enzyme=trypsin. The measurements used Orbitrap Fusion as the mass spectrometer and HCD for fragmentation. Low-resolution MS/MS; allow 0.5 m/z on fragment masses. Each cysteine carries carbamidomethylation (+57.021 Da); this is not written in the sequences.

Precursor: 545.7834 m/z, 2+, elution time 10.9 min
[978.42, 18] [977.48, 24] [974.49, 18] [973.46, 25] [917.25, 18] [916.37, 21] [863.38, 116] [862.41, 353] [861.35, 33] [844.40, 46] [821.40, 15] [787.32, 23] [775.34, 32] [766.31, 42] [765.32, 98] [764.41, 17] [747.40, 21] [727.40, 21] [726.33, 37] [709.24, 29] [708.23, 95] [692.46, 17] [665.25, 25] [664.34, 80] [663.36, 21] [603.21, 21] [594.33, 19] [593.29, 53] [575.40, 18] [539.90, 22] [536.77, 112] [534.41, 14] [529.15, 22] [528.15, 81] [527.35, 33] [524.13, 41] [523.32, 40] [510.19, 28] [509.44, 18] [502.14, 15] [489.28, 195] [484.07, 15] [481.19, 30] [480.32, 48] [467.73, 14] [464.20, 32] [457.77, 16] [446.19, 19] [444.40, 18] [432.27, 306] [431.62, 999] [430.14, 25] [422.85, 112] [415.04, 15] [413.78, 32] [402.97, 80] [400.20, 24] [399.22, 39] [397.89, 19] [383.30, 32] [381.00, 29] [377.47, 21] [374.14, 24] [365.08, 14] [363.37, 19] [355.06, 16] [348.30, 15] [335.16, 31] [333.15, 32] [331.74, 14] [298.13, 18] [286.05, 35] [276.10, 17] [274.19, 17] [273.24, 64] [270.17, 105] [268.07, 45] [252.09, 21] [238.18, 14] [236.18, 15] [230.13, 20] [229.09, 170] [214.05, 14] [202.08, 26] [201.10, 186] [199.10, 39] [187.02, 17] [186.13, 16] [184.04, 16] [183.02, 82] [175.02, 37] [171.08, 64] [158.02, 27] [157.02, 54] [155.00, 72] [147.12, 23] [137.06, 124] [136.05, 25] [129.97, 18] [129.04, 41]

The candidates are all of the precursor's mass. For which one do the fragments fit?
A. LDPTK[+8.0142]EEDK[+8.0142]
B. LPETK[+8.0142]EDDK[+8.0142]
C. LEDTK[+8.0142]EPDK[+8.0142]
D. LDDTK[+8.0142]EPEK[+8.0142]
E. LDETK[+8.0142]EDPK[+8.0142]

A fits best.

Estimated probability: 0.99
Fragment annotation: 137.06 [y1-H2O] | 155.00 [y1] | 201.10 [a2] | 229.09 [b2] | 252.09 [y2-H2O] | 270.17 [y2] | 422.85 [y7-H2O^2+] | 431.62 [y7^2+] | 489.28 [y8^2+] | 510.19 [y4-H2O] | 528.15 [y4] | 529.15 [y4 isotope] | 536.77 [prec-H2O^2+] | 664.34 [y5] | 665.25 [y5 isotope] | 747.40 [y6-H2O] | 765.32 [y6] | 766.31 [y6 isotope] | 844.40 [y7-H2O] | 862.41 [y7] | 863.38 [y7 isotope] | 977.48 [y8] | 978.42 [y8 isotope]